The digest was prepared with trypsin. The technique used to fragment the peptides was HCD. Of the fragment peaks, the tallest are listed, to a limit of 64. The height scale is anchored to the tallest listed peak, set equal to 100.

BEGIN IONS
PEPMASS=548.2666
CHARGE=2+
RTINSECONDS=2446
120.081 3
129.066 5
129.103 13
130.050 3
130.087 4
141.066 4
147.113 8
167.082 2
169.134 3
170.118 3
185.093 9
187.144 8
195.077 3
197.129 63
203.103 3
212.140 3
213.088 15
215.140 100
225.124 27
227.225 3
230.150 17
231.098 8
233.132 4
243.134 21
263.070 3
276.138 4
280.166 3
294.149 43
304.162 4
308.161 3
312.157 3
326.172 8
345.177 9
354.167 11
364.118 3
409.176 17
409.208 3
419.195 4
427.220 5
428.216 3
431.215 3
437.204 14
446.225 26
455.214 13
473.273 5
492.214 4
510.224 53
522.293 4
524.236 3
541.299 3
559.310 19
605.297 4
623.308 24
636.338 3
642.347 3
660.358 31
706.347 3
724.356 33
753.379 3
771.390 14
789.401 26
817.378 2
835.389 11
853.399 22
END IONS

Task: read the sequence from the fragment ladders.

Precursor record: m/z 548.2666 | charge 2+ | neutral mass 1094.519 Da.

The y series is read from the C-terminus and starts from water plus a proton (19.018):
y1 147.113: +128.095 = K
y2 294.149: +147.036 = M(+15.99)
y3 409.176: +115.027 = D
y4 510.224: +101.048 = T
y5 623.308: +113.084 = L/I
y6 724.356: +101.048 = T
y7 853.399: +129.043 = E
Step from the final y ion to the whole peptide (MH+): 242.13 = tentatively E + L/I, or K + N, order unknown

Partial sequence: [242.13]ETLTDM[Oxidation]K. L is written for L/I.

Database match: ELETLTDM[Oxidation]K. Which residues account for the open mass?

242.13 = EL (calculated 242.127)
Calculated mass 1094.517 Da; observed 1094.519 Da.

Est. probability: 99%
Explained peaks:
mz,ion
129.103,y1-H2O
130.087,y1-NH3
147.113,y1
203.103,ET-CO internal
213.088,ET-H2O internal
215.140,a2
225.124,b2-H2O
230.150,y2-CH4SO
231.098,ET internal
243.134,b2
263.070,DM[Oxidation] internal
276.138,y2-H2O
294.149,y2
312.157,y5 2+
345.177,y3-CH4SO
354.167,b3-H2O
364.118,TDM[Oxidation] internal
409.176,y3
431.215,TLTD internal
446.225,y4-CH4SO
455.214,b4-H2O
492.214,y4-H2O
510.224,y4
559.310,y5-CH4SO
605.297,y5-H2O
623.308,y5
660.358,y6-CH4SO
706.347,y6-H2O
724.356,y6
789.401,y7-CH4SO
835.389,y7-H2O
853.399,y7